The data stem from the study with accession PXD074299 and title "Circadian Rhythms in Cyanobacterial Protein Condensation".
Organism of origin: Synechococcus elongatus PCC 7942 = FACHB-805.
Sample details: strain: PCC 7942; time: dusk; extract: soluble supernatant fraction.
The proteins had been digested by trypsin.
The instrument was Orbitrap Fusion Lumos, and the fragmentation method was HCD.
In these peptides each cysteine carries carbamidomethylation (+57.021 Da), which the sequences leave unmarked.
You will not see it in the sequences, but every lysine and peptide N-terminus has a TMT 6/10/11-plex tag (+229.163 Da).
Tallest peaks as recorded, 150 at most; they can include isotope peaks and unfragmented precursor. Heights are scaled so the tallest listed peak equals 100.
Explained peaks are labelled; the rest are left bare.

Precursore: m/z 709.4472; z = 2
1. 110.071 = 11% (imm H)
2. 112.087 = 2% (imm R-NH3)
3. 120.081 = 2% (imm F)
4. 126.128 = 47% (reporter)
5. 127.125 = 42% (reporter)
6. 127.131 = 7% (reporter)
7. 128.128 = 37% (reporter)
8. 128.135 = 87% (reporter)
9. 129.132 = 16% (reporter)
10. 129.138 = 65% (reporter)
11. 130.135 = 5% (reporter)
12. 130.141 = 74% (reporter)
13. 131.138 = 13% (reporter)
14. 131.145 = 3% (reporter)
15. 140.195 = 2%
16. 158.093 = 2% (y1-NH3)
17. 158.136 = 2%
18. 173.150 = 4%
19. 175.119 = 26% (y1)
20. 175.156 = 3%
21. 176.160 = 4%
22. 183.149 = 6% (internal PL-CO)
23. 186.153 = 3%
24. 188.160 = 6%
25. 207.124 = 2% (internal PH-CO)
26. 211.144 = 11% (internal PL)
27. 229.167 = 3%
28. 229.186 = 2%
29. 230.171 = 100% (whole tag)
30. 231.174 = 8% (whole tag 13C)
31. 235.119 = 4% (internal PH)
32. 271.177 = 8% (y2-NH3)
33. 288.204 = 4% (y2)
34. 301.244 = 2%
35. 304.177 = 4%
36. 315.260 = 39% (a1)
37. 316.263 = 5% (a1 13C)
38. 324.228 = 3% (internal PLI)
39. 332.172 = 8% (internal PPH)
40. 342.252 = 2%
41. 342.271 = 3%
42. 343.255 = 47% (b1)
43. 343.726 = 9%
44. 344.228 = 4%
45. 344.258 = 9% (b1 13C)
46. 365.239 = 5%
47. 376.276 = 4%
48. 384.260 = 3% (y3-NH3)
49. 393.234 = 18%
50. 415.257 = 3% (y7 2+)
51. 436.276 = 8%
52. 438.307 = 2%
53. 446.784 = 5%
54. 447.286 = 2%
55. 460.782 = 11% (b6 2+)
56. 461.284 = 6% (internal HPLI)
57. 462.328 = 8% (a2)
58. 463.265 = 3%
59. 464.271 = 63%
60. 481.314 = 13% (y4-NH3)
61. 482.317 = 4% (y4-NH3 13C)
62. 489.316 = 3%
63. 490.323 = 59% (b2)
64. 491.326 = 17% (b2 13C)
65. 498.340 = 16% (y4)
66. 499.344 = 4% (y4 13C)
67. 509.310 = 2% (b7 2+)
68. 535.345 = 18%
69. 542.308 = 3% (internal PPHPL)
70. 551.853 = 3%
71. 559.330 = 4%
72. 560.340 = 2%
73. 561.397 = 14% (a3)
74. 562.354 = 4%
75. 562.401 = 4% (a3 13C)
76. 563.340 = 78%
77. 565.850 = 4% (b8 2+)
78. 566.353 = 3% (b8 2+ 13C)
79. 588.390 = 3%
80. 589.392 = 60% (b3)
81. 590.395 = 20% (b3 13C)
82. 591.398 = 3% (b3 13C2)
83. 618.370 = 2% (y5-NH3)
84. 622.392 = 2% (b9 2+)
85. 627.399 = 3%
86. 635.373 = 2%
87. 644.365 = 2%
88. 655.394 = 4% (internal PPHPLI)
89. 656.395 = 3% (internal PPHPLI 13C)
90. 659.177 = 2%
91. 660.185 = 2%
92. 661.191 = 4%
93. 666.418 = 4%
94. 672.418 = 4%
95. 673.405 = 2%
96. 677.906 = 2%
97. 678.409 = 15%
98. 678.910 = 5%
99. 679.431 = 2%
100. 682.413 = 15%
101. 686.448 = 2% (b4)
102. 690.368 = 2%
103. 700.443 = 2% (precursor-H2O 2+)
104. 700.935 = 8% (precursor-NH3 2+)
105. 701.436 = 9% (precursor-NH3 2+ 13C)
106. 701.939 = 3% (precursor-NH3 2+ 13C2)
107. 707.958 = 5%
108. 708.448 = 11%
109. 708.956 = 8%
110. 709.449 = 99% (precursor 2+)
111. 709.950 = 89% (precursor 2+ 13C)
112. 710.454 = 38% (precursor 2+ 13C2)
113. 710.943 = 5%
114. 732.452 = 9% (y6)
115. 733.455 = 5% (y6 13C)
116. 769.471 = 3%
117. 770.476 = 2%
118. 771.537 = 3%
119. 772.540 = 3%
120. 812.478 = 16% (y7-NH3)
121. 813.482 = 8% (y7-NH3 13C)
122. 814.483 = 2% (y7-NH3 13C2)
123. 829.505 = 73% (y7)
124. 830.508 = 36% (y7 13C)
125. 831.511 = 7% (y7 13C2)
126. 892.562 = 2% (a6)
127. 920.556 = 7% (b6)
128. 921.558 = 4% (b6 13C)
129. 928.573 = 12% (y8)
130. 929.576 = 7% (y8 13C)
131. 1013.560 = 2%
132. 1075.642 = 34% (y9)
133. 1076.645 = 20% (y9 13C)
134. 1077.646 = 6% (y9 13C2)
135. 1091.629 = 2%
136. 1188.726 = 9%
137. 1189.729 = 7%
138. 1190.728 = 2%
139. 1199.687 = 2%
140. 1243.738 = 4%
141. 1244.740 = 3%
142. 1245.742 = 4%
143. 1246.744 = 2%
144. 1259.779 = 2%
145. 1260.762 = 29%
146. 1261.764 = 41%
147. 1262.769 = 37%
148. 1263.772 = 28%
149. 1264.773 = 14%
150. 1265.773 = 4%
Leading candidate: IFVPPHPLIR
Est. probability: 0.99
Alternatives: nothing close
Modifications: only the fixed ones | Monoisotopic mass: 1416.8808 Da | Mass error: -0.7 ppm | Bonds covered: 8 of 9 | Precursor neutral mass: 1416.880 Da